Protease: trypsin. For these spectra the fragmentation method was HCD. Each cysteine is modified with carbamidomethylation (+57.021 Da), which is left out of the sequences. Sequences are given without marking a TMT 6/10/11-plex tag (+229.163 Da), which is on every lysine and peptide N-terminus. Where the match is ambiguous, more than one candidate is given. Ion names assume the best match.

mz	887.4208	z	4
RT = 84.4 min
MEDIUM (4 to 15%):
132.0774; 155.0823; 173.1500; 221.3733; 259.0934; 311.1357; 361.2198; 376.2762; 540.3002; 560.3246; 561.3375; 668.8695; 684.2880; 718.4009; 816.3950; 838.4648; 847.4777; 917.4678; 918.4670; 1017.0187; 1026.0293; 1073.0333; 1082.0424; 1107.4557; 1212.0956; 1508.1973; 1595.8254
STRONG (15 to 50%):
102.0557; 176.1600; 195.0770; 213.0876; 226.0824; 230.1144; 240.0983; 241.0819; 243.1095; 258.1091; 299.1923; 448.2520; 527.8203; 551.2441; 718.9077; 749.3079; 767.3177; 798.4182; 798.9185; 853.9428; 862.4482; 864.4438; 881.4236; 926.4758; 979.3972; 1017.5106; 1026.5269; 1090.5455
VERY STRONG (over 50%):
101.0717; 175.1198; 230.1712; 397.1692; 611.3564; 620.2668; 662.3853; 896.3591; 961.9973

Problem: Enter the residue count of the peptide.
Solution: It has 27 residues.

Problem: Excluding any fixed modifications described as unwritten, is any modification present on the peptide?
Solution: Yes, it is modified: phosphorylation on S1.

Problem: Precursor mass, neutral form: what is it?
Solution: Applying (m/z − 1.00728) × 4 yields 3545.654 Da.

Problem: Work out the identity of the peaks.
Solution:
175.1198 y1 +R
361.2198 y3 +SV
448.2520 y4 +S
561.3375 y5 +L
662.3853 y6 +T
864.4438 y8 +SD
611.3564 y9(2+) +K
668.8695 y10(2+) +D
718.4009 y11(2+) +V
1595.8254 y12 +C
798.4182 y12(2+)
862.4482 y13(2+) +Q
926.4758 y14(2+) +Q
961.9973 y15(2+) +A
1026.0293 y16(2+) +Q
1090.5455 y17(2+) +E
397.1692 b1 +S[+79.9663]
551.2441 b3 +PG
767.3177 b5 +SE
896.3591 b6 +E
853.9428 y13-NH3(2+)
917.4678 y14-H2O(2+)
1017.0187 y16-H2O(2+)
1017.5106 y16-NH3(2+)
1082.0424 y17-NH3(2+)
540.3002 b4-H3PO4
620.2668 b4-H2O
749.3079 b5-H2O
979.3972 b7-H2O
1107.4557 b8-H2O
155.0823 internal-PG
230.1144 internal-TQ
240.0983 internal-QE-H2O
241.0819 internal-EE-H2O
243.1095 internal-QN
258.1091 internal-QE
259.0934 internal-EE
560.3246 internal-DKS
101.0717 imm. Q
102.0557 imm. E
230.1712 cleaved tag
718.9077 y11(2+) M+1
798.9185 y12(2+) M+1

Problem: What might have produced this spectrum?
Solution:
  S[+79.9663]PGSEETQNQEQAQQCVDKSDTLSSVR	99%